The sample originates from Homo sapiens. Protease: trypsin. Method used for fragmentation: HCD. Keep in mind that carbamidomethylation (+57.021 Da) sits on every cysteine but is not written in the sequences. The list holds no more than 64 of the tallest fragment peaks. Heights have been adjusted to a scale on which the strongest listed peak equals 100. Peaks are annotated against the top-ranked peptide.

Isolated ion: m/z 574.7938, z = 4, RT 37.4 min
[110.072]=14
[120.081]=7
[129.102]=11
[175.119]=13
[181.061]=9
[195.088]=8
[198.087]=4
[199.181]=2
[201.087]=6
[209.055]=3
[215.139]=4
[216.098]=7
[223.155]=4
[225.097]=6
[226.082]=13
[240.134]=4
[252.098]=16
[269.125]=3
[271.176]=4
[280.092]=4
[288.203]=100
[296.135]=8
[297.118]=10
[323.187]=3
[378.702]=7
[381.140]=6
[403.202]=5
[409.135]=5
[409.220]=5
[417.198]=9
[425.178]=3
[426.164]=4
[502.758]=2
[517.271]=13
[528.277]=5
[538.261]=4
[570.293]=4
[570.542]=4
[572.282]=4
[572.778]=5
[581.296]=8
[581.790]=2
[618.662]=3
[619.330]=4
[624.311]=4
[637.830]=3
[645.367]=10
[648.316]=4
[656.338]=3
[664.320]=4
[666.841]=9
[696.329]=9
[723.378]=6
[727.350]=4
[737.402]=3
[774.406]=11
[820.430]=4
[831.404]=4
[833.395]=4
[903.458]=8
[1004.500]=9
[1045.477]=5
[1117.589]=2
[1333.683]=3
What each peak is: 110.072 (imm. H), 175.119 (y1), 195.088 (GH internal), 198.087 (SQ-H2O internal), 201.087 (AE internal), 215.139 (LT internal), 216.098 (SQ internal), 225.097 (b2-H2O), 226.082 (b2-NH3), 271.176 (y2-NH3), 288.203 (y2), 296.135 (b3-H2O), 297.118 (b3-NH3), 323.187 (y5++), 378.702 (y6-H2O++), 409.220 (LTGH internal), 417.198 (b8-H2O++), 425.178 (b4-H2O), 426.164 (b4-NH3), 502.758 (y8++), 517.271 (y4), 528.277 (y13+++), 538.261 (b5-H2O), 570.293 (precursor-H2O++++), 570.542 (precursor-NH3++++), 618.662 (y16+++), 637.830 (b12-H2O++), 645.367 (y5), 666.841 (y11++), 696.329 (b7-H2O), 723.378 (y12++), 774.406 (y6), 820.430 (y14++), 833.395 (b8-H2O), 903.458 (y7), 1004.500 (y8), 1117.589 (y9)
Shortlist: {"QNAELTGHISQLTEEKNDLR": "high"}
Mods: none
Chemical formula: C95H158N30O36
Calculated monoisotopic mass: 2295.1455 Da
Error: +0.3 ppm
Share of listed intensity explained: 72%
Bonds covered: 13 of 19
Observed mass: 2295.146 Da